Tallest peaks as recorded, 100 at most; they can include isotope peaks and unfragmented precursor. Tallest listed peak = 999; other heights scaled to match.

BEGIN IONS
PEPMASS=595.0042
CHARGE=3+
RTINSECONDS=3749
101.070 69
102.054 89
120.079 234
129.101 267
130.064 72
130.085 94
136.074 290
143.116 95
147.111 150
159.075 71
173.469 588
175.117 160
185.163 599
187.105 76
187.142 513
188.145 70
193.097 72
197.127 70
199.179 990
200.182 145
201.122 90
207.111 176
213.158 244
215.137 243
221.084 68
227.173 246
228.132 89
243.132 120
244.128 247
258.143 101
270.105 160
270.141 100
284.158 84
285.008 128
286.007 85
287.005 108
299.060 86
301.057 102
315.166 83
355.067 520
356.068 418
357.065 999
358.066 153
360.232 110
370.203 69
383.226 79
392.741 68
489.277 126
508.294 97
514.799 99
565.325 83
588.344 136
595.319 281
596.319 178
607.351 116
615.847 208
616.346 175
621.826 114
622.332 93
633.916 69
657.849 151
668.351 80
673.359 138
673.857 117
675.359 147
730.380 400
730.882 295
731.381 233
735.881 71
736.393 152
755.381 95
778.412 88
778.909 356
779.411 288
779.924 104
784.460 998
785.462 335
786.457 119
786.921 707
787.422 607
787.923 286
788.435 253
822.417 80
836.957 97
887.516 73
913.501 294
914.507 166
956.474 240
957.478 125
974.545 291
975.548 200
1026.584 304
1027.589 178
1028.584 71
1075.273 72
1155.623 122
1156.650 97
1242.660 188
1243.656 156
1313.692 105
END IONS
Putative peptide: IISGVASELEPVVEKGR
Chance of being right: 99%
Modifications: none; Calculated monoisotopic mass: 1781.9887 Da; Intensity explained: 31%; Backbone bonds with an ion: 11 of 16; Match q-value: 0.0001
Matched peaks: Imm-E = 102.054 | y1 = 175.117 | a2 = 199.179 | a2 M+1 = 200.182 | b2 = 227.173 | GVA internal = 228.132 | SGV internal = 244.128 | ISG internal = 258.143 | EKG internal = 315.166 | y3 = 360.232 | y4 = 489.277 | y5 = 588.344 | y11++ = 621.826 | y11++ M+1 = 622.332 | y15++ = 778.909 | y15++ M+1 = 779.411 | y7 = 784.460 | y7 M+1 = 785.462 | y8 = 913.501 | y8 M+1 = 914.507 | y9 = 1026.584 | y9 M+1 = 1027.589 | y9 M+2 = 1028.584 | y10 = 1155.623 | y11 = 1242.660 | y11 M+1 = 1243.656 | y12 = 1313.692

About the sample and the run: Sample species: Labeo rohita. Recorded for this sample: material: intestine tissue; treatment: vehicle (PBS injection); time: 48 hours post infection. The digest was prepared with trypsin. Acquired on Orbitrap Fusion with HCD.